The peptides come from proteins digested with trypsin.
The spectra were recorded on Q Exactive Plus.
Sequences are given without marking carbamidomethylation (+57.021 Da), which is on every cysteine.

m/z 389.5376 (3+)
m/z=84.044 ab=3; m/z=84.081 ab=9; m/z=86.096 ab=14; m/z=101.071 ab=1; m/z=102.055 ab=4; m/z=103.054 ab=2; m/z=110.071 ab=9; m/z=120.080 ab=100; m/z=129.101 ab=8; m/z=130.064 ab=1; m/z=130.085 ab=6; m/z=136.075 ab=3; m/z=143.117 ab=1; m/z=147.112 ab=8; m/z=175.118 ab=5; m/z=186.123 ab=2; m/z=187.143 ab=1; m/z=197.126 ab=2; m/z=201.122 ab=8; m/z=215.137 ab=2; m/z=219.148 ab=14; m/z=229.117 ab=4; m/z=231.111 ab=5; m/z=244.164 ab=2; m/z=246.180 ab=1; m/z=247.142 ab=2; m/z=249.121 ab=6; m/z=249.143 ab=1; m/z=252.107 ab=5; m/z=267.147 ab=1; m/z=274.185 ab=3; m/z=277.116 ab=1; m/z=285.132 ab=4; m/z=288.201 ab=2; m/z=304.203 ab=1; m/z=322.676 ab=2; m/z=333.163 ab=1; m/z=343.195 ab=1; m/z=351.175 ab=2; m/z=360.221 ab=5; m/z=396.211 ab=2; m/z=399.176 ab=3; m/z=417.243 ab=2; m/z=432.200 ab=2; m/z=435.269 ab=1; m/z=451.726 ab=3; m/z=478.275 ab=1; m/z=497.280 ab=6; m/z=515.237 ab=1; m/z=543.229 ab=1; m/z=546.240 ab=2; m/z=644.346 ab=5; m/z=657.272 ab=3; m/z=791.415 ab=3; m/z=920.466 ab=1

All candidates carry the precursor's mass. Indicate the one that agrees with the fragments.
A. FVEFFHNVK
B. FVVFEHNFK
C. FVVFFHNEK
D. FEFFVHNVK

A, peptide FVEFFHNVK.

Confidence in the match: very strong
Assigned peaks: y1 147.112, y2 246.180, y3 360.221, y4 497.280, y4++ 249.143, y5 644.346, y5++ 322.676, y6 791.415, y6++ 396.211, b2 247.142, y1-H2O 129.101, y1-NH3 130.085, y3-NH3 343.195, y7-H2O++ 451.726, a2 219.148, int(VE-CO) 201.122, int(VE) 229.117, int(EF-CO) 249.121, int(HN) 252.107, int(EF) 277.116, int(FH) 285.132, int(HNV) 351.175, int(FHN) 399.176, int(FFH) 432.200, int(FFHN) 546.240, Imm-E-H2O 84.044, Imm-K-NH3 84.081, Imm-E 102.055, Imm-H 110.071, Imm-F 120.080